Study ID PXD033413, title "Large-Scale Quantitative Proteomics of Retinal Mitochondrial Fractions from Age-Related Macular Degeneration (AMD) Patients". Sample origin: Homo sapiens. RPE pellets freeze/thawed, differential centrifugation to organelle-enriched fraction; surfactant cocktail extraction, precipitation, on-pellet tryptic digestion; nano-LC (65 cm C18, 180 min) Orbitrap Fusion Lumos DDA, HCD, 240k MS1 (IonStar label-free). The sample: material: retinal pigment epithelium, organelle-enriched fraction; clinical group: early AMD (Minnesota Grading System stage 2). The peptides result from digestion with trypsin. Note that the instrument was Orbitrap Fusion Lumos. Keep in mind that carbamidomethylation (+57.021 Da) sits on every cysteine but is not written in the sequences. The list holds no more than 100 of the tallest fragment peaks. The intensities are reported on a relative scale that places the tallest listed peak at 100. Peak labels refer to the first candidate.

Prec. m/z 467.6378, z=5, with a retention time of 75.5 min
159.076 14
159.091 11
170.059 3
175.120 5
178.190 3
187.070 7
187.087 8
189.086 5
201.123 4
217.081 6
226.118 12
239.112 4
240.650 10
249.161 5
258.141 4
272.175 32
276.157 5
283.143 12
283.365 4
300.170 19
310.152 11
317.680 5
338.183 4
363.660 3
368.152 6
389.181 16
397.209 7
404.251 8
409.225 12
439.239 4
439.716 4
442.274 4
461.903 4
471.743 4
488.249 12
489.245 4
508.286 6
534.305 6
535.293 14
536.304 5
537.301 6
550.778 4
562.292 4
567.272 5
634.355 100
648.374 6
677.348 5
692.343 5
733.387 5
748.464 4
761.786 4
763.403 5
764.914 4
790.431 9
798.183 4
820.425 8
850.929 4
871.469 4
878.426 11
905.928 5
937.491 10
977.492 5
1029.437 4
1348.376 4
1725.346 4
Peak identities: 276.157 = y2 +EK, 404.251 = y3 +K, 535.293 = y4 +M, 648.374 = y5 +I, 763.403 = y6 +D, 878.426 = y7 +D, 439.716 = y7++, 977.492 = y8 +V, 489.245 = y8++, 692.343 = y11++ +DKY, 461.903 = y11+++, 310.152 = b3 +ATH, 409.225 = b4 +V, 508.286 = b5 +V, 258.141 = y2-H2O
Putative peptide: ATHVVQSEVDKYVDDIMKEK
Match probability: 0.99
Modifications: none | Precursor mass error: -2.0 ppm | Bond coverage: 11 of 19 | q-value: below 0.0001 | Protein match: ELMO domain-containing protein 2 (ELMOD2, Q8IZ81) | Position in protein: 62-81 | Organism: Homo sapiens | Order not fixed by the main ion series: A1-H3, Q6-V9, D10-Y12, E19-K20